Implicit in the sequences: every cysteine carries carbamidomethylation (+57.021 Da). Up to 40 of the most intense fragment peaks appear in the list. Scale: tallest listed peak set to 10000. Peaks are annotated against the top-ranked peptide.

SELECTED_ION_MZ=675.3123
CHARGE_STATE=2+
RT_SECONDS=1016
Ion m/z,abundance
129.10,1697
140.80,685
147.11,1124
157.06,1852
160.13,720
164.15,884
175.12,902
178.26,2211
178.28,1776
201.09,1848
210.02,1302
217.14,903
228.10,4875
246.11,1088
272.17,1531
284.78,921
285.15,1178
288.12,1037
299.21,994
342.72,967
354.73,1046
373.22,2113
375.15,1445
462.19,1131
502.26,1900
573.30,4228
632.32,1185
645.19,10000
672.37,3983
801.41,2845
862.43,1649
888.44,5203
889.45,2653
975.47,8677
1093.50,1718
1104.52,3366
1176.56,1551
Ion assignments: b2-H2O at 157.06, y1 at 175.12, internal AE at 201.09, b3-H2O at 228.10, b3 at 246.11, y2 at 272.17, internal SAE at 288.12, y3 at 373.22, b4 at 375.15, b5 at 462.19, y4 at 502.26, y5 at 573.30, y6 at 672.37, y7 at 801.41, y8 at 888.44, y9 at 975.47, y10 at 1104.52
Proposed peptide: SSAESSEVAETPR
ID confidence: 0.99
Precursor error: -0.4 ppm
Intensity explained: 58%
Backbone bonds with an ion: 10 of 12
Measured neutral mass: 1348.610 Da
Order taken from the database: S1-A3

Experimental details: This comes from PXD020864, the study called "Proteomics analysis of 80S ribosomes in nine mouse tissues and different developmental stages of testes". Origin (species): Mus musculus. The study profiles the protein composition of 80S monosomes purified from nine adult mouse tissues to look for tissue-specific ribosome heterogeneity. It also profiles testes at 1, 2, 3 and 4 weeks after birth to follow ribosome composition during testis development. Conditions of this sample: material: testis; time: adult; extract: 80S ribosome (monosome) proteins. The peptides result from digestion with trypsin. Instrument: Orbitrap Fusion Lumos (fragmentation by HCD).